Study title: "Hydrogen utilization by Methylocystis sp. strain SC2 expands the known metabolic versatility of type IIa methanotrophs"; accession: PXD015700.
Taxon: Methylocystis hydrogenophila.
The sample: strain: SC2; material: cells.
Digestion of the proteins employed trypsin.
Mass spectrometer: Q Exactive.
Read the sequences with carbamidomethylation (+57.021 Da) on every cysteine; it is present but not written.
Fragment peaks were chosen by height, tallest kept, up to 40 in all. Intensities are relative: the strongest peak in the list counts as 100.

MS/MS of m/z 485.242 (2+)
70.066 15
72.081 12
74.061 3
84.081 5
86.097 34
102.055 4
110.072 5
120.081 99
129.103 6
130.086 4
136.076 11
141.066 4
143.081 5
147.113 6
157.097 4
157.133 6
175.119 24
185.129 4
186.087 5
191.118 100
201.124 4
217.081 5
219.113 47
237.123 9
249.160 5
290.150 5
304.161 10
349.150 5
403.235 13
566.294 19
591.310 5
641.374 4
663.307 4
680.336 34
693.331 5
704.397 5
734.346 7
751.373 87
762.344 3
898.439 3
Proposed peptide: AFNAIYDR (50%) or AFANIYDR (45%)
Peak identities (best match): 191.118: a2 | 120.081: imm F | 751.373: y6 | 219.113: b2 | 680.336: b6 | 86.097: imm L/I | 175.119: y1 | 566.294: y4 | 136.076: imm Y | 734.346: y6-NH3 | 157.133: internal-AI-CO | 290.150: y2 | 186.087: internal-NA | 663.307: b6-NH3 | 185.129: internal-AI | 898.439: y7